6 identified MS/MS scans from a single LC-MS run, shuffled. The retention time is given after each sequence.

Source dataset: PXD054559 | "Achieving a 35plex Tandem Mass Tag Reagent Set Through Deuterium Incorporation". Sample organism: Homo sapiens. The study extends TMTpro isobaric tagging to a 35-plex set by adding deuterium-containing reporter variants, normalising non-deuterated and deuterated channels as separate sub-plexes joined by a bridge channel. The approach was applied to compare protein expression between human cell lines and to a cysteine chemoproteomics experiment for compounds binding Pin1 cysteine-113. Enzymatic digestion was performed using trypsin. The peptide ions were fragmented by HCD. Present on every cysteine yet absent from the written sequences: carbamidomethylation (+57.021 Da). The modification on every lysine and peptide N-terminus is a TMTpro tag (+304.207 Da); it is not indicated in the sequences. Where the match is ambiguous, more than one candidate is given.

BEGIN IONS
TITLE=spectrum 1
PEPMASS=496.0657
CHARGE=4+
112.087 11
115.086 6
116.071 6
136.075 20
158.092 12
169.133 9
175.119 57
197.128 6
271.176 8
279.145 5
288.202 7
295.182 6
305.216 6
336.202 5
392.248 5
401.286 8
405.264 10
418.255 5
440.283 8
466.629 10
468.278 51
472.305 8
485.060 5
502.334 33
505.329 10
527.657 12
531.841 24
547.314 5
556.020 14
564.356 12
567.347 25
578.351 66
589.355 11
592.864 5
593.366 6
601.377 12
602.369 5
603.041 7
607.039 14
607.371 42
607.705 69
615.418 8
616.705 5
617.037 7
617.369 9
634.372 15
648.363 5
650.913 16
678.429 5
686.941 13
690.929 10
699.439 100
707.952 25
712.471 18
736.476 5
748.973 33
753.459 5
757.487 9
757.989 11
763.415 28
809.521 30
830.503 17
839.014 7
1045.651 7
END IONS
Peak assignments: 112.087 = R-NH3 immonium; 136.075 = Y immonium; 158.092 = y1-NH3; 169.133 = int(VP-CO); 175.119 = y1; 197.128 = int(VP); 271.176 = y2-NH3; 288.202 = y2; 305.216 = whole tag; 401.286 = y3; 405.264 = y7++; 440.283 = a1; 468.278 = b1; 472.305 = y12+++; 502.334 = y4; 505.329 = y13+++; 527.657 = b11+++; 531.841 = y9++; 567.347 = b2; 578.351 = b7-NH3++; 601.377 = y10-NH3++; 603.041 = b13+++; 615.418 = y5; 650.913 = y11-NH3++; 699.439 = y12-NH3++; 707.952 = y12++; 712.471 = y6; 748.973 = y13-NH3++; 757.487 = y13++; 757.989 = y13++ isotope; 809.521 = y7; 839.014 = b12-NH3++; 1045.651 = y9-NH3
What it could be:
1) YVPVRPRPPITLLR [99%]
Recorded at 54.5 min

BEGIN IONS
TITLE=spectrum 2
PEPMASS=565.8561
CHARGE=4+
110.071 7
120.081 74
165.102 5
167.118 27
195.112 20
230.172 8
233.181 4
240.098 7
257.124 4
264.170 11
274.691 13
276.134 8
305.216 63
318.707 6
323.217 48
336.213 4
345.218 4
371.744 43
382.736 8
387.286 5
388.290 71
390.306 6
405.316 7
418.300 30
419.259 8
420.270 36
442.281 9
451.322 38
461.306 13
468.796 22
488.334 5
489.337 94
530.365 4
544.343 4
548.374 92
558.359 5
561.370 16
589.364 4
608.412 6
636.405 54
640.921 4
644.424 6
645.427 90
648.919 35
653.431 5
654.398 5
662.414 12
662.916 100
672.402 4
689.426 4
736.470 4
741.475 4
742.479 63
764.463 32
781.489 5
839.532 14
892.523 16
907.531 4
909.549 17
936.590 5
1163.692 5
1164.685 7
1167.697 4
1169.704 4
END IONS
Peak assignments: 120.081 = F immonium; 167.118 = int(PP-CO); 195.112 = int(PP); 257.124 = int(QQ); 274.691 = y2++; 276.134 = int(FQ); 305.216 = whole tag; 323.217 = y3++; 371.744 = y4++; 390.306 = a1; 418.300 = b1; 420.270 = y5++; 451.322 = y1; 468.796 = y6++; 489.337 = b2; 530.365 = y2-H2O; 548.374 = y2; 561.370 = int(QK); 608.412 = a3; 636.405 = b3; 645.427 = y3; 654.398 = b6-NH3++; 662.916 = b6++; 689.426 = int(QQK); 736.470 = a4; 742.479 = y4; 764.463 = b4; 839.532 = y5; 892.523 = b5; 936.590 = y6
What it could be:
1) LAFQQKPPPPPK [99%]
Recorded at 46.6 min

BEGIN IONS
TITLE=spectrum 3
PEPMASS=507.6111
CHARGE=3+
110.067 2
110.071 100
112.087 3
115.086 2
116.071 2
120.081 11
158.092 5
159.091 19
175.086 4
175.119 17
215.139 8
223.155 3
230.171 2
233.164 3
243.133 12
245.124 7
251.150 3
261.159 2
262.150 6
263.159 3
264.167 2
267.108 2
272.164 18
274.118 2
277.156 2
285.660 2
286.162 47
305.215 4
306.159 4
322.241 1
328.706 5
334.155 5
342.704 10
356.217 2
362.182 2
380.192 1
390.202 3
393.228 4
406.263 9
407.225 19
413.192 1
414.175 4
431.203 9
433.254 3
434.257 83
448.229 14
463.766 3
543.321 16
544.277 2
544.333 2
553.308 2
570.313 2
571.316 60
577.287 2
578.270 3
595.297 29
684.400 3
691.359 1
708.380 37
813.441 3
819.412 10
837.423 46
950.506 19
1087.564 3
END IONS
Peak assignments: 110.071 = H immonium; 112.087 = R-NH3 immonium; 120.081 = F immonium; 158.092 = y1-NH3; 159.091 = W immonium; 175.119 = y1; 215.139 = int(LE-CO); 223.155 = int(HL-CO); 233.164 = int(LF-CO); 243.133 = int(LE); 245.124 = y2-NH3; 251.150 = int(HL); 261.159 = int(LF); 262.150 = y2; 274.118 = int(WS); 277.156 = b2-H2O++; 286.162 = b2++; 305.215 = whole tag; 306.159 = int(FW-CO); 334.155 = int(FW); 342.704 = b3++; 356.217 = int(LEL); 362.182 = int(HLE-H2O); 380.192 = int(HLE); 390.202 = int(ELF); 406.263 = a1; 407.225 = b4++; 431.203 = y3-NH3; 434.257 = b1; 448.229 = y3; 463.766 = b5++; 543.321 = a2; 553.308 = b2-H2O; 571.316 = b2; 577.287 = y4-H2O; 578.270 = y4-NH3; 595.297 = y4; 684.400 = b3; 691.359 = y5-NH3; 708.380 = y5; 813.441 = b4; 819.412 = y6-H2O; 837.423 = y6; 950.506 = y7; 1087.564 = y8
What it could be:
1) EHLELFWSR [99%]
Recorded at 57.3 min

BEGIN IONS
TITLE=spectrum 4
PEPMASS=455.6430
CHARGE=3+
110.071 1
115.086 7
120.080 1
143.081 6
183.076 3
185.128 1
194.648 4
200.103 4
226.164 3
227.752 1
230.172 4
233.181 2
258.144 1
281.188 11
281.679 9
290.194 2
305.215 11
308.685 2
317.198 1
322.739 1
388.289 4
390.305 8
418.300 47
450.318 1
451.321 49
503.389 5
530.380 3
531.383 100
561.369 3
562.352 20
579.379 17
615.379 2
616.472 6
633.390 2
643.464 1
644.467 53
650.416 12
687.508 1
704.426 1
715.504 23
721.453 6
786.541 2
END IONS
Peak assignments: 115.086 = int(AA-CO); 143.081 = int(AA); 185.128 = int(IA); 200.103 = int(AQ); 226.164 = y1++; 281.679 = y2-NH3++; 290.194 = y2++; 305.215 = whole tag; 317.198 = y3-NH3++; 390.305 = a1; 418.300 = b1; 451.321 = y1; 503.389 = a2; 531.383 = b2; 561.369 = y2-H2O; 562.352 = y2-NH3; 579.379 = y2; 616.472 = a3; 633.390 = y3-NH3; 644.467 = b3; 650.416 = y3; 687.508 = a4; 704.426 = y4-NH3; 715.504 = b4; 721.453 = y4; 786.541 = b5
What it could be:
1) LLIAAQK [99%]
Recorded at 54.9 min

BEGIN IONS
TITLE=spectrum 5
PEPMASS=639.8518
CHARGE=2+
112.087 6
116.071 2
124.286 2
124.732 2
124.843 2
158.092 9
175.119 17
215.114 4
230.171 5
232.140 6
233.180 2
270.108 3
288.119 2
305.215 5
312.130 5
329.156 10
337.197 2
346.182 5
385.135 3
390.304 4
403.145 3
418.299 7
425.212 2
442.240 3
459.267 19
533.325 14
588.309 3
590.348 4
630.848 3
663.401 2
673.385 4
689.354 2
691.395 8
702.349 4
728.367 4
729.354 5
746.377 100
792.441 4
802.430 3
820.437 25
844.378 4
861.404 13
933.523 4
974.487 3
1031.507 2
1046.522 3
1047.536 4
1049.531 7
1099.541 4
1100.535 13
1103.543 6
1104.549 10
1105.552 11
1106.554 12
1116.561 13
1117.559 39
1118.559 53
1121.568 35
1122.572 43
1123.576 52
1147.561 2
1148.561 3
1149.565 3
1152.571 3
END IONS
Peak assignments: 112.087 = R-NH3 immonium; 158.092 = y1-NH3; 175.119 = y1; 215.114 = y2-NH3; 232.140 = y2; 270.108 = int(GTE-H2O); 288.119 = int(GTE); 305.215 = whole tag; 329.156 = y3-NH3; 346.182 = y3; 390.304 = a1; 403.145 = int(DGTE); 418.299 = b1; 442.240 = y4-NH3; 459.267 = y4; 533.325 = b2; 588.309 = y5; 590.348 = b3; 630.848 = precursor-H2O++; 663.401 = a4; 673.385 = b4-H2O; 689.354 = y6; 691.395 = b4; 728.367 = y7-H2O; 729.354 = y7-NH3; 746.377 = y7; 792.441 = a5; 802.430 = b5-H2O; 820.437 = b5; 844.378 = y8-NH3; 861.404 = y8; 933.523 = b6
What it could be:
1) LDGTEINGR [99%]
Recorded at 21.1 min

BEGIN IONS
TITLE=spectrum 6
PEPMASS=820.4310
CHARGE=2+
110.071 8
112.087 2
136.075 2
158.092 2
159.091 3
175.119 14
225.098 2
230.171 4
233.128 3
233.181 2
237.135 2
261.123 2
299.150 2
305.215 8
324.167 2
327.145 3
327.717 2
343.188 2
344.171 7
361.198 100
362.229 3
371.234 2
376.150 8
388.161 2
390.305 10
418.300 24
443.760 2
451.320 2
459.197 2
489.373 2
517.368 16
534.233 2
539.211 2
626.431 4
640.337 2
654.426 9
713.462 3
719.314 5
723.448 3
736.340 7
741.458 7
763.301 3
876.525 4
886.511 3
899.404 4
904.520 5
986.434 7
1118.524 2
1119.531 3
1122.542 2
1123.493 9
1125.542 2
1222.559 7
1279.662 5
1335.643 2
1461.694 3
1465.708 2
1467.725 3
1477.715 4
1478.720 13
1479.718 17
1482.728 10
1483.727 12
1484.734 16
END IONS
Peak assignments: 110.071 = H immonium; 112.087 = R-NH3 immonium; 136.075 = Y immonium; 158.092 = y1-NH3; 159.091 = W immonium; 175.119 = y1; 225.098 = int(HS); 233.128 = int(YP-CO); 237.135 = int(VH); 261.123 = int(YP); 305.215 = whole tag; 324.167 = int(VHS); 343.188 = y2-H2O; 344.171 = y2-NH3; 361.198 = y2; 376.150 = int(PYD); 388.161 = int(HSY); 390.305 = a1; 418.300 = b1; 443.760 = b5-H2O++; 459.197 = y3-NH3; 489.373 = a2; 517.368 = b2; 539.211 = int(YPYD); 626.431 = a3; 640.337 = b8++; 654.426 = b3; 713.462 = a4; 719.314 = y5-NH3; 723.448 = b4-H2O; 736.340 = y5; 741.458 = b4; 876.525 = a5; 886.511 = b5-H2O; 899.404 = y6; 904.520 = b5; 986.434 = y7; 1123.493 = y8; 1222.559 = y9; 1279.662 = b8
What it could be:
1) LVHSYPYDWR [99%]
Recorded at 42.9 min